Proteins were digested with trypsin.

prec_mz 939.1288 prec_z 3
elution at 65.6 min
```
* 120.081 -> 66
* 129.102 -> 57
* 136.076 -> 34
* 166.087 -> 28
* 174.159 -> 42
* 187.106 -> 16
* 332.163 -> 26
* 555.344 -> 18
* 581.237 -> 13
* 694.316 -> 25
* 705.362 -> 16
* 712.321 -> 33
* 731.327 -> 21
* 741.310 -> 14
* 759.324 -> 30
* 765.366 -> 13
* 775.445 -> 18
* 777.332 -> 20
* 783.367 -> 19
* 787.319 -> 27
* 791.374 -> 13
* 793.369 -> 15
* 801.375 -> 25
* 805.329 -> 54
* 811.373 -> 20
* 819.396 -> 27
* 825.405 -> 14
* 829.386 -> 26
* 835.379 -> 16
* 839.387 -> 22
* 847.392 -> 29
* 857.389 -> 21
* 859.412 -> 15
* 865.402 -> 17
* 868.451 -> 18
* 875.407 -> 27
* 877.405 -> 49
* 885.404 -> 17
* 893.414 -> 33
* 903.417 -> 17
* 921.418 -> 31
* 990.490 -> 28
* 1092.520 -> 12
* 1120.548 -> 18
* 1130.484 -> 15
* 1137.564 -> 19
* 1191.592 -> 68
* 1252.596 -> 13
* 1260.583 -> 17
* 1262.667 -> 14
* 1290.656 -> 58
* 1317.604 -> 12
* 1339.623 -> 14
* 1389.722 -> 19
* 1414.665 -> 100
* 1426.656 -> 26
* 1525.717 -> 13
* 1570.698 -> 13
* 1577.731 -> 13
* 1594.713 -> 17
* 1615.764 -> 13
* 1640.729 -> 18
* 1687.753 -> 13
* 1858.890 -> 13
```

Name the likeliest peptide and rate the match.
  LKDVVGYTEDAVVSSDFLGDTHSTIF [99%]

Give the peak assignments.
[(120.081, "imm F"), (136.076, "imm Y"), (166.087, "y1"), (555.344, "b5"), (705.362, "y6"), (775.445, "b7"), (877.405, "y8"), (990.490, "y9"), (1120.548, "b10"), (1137.564, "y10"), (1191.592, "b11"), (1252.596, "y11"), (1260.583, "b24-17^2"), (1262.667, "a12"), (1290.656, "b12"), (1339.623, "y12"), (1389.722, "b13"), (1426.656, "y13"), (1525.717, "y14")]

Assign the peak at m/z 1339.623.
m/z 1339.623 is y12: the last 12 residues (SDFLGDTHSTIF), charge 1+.

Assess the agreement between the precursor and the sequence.
m/z calculated: 939.1273. Resulting error: +1.6 ppm.

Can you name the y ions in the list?
y1, y6, y8, y9, y10, y11, y12, y13 and y14.